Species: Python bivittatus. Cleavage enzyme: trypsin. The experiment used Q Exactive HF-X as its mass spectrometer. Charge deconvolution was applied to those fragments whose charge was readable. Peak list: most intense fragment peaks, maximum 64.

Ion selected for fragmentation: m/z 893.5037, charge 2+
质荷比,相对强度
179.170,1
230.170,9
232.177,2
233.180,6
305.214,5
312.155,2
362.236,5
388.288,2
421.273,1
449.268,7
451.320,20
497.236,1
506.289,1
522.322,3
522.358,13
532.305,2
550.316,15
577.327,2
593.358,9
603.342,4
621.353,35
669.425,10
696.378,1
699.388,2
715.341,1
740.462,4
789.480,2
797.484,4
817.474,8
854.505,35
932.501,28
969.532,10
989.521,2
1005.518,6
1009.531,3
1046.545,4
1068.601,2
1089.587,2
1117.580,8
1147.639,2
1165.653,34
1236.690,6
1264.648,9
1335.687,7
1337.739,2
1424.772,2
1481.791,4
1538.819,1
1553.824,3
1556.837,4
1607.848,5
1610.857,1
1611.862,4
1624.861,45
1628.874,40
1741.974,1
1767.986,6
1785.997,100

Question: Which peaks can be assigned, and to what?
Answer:
451.320  y1+
522.358  y2+
669.425  y3+
740.462  y4+
797.484  y5+
854.505  y6+
969.532  y7+
1068.601  y8+
1165.653  y9+
1236.690  y10+
1337.739  y11+
1424.772  y12+
362.236  b1+
449.268  b2+
550.316  b3+
621.353  b4+
817.474  b6+
932.501  b7+
989.521  b8+
1046.545  b9+
1117.580  b10+
1264.648  b11+
1335.687  b12+
1147.639  y9-H2O+
532.305  b3-H2O+
603.342  b4-H2O+
421.273  a2+
522.322  a3+
593.358  a4+
789.480  a6+
1089.587  a10+
1785.997  p+
312.155  PVD internal
497.236  PVDGGA internal
305.214  cleaved tag

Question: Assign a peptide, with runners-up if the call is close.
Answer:
#1 (+304.21)-GSTAPVDGGAFAK(+304.21) (prob. 99%)

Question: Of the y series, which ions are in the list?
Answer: y1, y2, y3, y4, y5, y6, y7, y8, y9, y10, y11 and y12.

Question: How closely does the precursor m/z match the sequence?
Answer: Calc. m/z 893.5032, error +0.6 ppm.

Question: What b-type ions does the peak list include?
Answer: b1, b2, b3, b4, b6, b7, b8, b9, b10, b11 and b12.